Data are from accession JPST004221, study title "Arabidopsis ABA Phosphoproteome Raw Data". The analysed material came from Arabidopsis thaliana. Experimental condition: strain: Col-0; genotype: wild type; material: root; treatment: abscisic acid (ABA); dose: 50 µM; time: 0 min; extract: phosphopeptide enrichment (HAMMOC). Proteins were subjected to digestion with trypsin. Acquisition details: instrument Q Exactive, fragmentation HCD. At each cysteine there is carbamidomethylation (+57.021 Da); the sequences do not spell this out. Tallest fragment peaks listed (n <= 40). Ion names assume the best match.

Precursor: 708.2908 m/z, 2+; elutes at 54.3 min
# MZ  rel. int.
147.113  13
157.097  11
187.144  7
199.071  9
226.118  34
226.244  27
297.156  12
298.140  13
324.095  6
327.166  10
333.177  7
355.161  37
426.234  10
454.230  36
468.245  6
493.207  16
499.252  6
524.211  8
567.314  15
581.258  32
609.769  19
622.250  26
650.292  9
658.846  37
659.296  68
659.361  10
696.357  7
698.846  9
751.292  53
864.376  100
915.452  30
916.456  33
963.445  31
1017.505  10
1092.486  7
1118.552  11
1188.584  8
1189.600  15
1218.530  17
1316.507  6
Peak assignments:
| m/z | ion |
|---|---|
| 147.113 | y1+ |
| 157.097 | b2+ |
| 226.118 | b3-H3PO4+ |
| 324.095 | b3+ |
| 333.177 | y3+ |
| 355.161 | b4-H3PO4+ |
| 454.230 | b5-H3PO4+ |
| 493.207 | y4+ |
| 567.314 | b6-H3PO4+ |
| 581.258 | y10-H3PO4++ |
| 609.769 | y11-H3PO4++ |
| 622.250 | y5+ |
| 696.357 | b7-H3PO4+ |
| 751.292 | y6+ |
| 864.376 | y7+ |
| 963.445 | y8+ |
| 1092.486 | y9+ |
| 1218.530 | y11-H3PO4+ |
| 1316.507 | y11+ |
Suggested sequence: VGS[+79.9663]EVLEECGEK
Estimated confidence: 99%
Calculated monoisotopic mass: 1414.5687 Da
Mass error: -1.2 ppm
Matched intensity: 58%